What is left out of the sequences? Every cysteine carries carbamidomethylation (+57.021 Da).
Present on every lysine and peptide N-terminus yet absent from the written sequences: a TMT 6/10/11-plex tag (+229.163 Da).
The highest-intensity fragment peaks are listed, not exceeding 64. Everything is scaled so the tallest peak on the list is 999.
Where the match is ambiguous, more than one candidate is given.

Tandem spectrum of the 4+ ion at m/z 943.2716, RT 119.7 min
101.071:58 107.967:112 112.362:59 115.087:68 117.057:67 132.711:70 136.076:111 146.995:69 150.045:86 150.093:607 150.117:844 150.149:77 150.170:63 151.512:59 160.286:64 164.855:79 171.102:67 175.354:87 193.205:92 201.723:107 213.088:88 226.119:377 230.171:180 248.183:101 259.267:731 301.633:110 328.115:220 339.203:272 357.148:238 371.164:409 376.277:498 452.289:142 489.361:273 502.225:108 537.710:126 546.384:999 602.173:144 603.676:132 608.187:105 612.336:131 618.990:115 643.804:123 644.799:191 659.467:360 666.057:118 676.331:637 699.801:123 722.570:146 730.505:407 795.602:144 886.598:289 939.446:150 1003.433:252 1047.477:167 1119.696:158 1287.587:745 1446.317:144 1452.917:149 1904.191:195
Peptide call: GNQM(ox)PDDVNALSPQIIIGAQYIQTAGVALGLK
Estimated confidence: 45%
Competing matches: GNQM(ox)PDDVNALSPQIIIGAQYIQTAGVALGIK (confidence 45%)
Fragment ions (first sequence):
101.071 58 imm Q
107.967 112 n/a
112.362 59 n/a
115.087 68 n/a
117.057 67 n/a
132.711 70 n/a
136.076 111 imm Y
146.995 69 n/a
150.045 86 n/a
150.093 607 n/a
150.117 844 n/a
150.149 77 n/a
150.170 63 n/a
151.512 59 n/a
160.286 64 n/a
164.855 79 n/a
171.102 67 n/a
175.354 87 n/a
193.205 92 n/a
201.723 107 n/a
213.088 88 n/a
226.119 377 n/a
230.171 180 intact tag
248.183 101 n/a
259.267 731 n/a
301.633 110 n/a
328.115 220 int(PDD)
339.203 272 int(PQI)
357.148 238 n/a
371.164 409 n/a
376.277 498 y1
452.289 142 int(PQII)
489.361 273 y2
502.225 108 n/a
537.710 126 n/a
546.384 999 y3
602.173 144 n/a
603.676 132 n/a
608.187 105 n/a
612.336 131 b4-64
618.990 115 n/a
643.804 123 n/a
644.799 191 n/a
659.467 360 y4
666.057 118 n/a
676.331 637 b4
699.801 123 n/a
722.570 146 n/a
730.505 407 y5
795.602 144 n/a
886.598 289 y7
939.446 150 b7-64
1003.433 252 b7
1047.477 167 n/a
1119.696 158 n/a
1287.587 745 b10
1446.317 144 n/a
1452.917 149 n/a
1904.191 195 n/a

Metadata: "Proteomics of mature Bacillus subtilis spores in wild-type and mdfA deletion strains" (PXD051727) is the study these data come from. The sample was obtained from Bacillus subtilis PY79. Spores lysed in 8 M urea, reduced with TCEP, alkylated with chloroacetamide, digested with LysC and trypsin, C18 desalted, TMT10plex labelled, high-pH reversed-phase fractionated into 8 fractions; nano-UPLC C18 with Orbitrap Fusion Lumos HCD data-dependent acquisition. Conditions of this sample: strain: PY79; material: mature spores; extract: high pH reversed-phase peptide fraction; fraction: 7. The peptides result from digestion with trypsin.